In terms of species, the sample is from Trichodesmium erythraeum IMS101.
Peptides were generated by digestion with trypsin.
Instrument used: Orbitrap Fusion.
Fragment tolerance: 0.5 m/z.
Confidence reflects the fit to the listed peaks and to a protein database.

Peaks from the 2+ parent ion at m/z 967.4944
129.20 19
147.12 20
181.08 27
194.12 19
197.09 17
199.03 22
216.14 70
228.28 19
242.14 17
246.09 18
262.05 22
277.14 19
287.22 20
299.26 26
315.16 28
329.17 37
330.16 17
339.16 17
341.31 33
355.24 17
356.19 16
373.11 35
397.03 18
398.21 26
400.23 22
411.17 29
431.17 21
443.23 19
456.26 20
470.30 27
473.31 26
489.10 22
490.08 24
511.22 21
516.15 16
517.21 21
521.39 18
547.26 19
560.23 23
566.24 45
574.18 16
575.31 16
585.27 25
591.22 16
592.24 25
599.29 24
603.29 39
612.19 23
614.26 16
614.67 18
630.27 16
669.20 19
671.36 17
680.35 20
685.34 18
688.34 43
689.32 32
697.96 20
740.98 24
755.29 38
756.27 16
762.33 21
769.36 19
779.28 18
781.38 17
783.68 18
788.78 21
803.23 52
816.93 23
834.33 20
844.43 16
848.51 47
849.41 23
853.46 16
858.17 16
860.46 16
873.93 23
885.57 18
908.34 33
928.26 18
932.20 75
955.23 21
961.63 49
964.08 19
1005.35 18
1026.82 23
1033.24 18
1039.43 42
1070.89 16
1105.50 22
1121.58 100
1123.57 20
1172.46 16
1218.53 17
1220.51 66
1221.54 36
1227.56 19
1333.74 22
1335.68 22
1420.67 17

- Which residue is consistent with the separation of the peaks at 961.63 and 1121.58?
  The peaks are 159.95 apart, matching cysteine (C) with carbamidomethylation with residue mass 160.03.

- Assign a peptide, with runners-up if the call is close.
  1. SQLANSIVC(cam)IC(cam)SQNLVK: very high, 99%

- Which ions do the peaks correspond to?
  147.12 y1
199.03 b2-17
216.14 b2
246.09 y2
329.17 b3
341.31 y3-18
400.23 b4
456.26 y4-17
473.31 y4
671.36 y6-17
688.34 y6
803.23 y14^2
848.51 y7
849.41 y7 iso1
961.63 y8
1121.58 y9
1220.51 y10
1221.54 y10 iso1
1333.74 y11
1420.67 y12

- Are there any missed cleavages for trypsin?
  Zero.

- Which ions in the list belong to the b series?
  b2, b3 and b4.

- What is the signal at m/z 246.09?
  m/z 246.09 is assigned as y2, that is, the last 2 residues (VK), charge 1+.